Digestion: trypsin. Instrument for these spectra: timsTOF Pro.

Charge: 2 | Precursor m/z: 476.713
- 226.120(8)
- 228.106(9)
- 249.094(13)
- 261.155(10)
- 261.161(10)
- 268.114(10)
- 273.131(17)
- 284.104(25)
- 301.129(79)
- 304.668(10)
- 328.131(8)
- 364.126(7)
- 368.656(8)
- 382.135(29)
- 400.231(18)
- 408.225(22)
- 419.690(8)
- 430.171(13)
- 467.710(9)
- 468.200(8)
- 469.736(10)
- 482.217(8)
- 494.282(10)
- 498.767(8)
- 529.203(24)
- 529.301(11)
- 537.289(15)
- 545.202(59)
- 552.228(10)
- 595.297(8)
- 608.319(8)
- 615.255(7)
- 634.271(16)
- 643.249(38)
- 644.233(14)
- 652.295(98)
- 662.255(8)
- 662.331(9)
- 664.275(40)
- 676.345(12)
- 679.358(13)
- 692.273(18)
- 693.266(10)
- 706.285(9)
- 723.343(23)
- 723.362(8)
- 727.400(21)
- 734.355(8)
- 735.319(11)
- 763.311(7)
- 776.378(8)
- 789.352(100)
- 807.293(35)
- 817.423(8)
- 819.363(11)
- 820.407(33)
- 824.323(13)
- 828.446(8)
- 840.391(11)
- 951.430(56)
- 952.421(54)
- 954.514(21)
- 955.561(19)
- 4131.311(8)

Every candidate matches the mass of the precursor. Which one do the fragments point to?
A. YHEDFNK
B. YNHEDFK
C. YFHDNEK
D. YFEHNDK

A, sequence YHEDFNK.

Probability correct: 0.99
Peak annotations: {"261.155": "y2", "408.225": "y3", "652.295": "y5", "789.352": "y6", "301.129": "b2", "430.171": "b3", "545.202": "b4", "692.273": "b5", "273.131": "a2", "664.275": "a5", "467.710": "prec-H2O 2+", "468.200": "prec-NH3 2+", "952.421": "prec", "364.126": "HED-H2O internal", "382.135": "HED internal", "529.203": "HEDF internal"}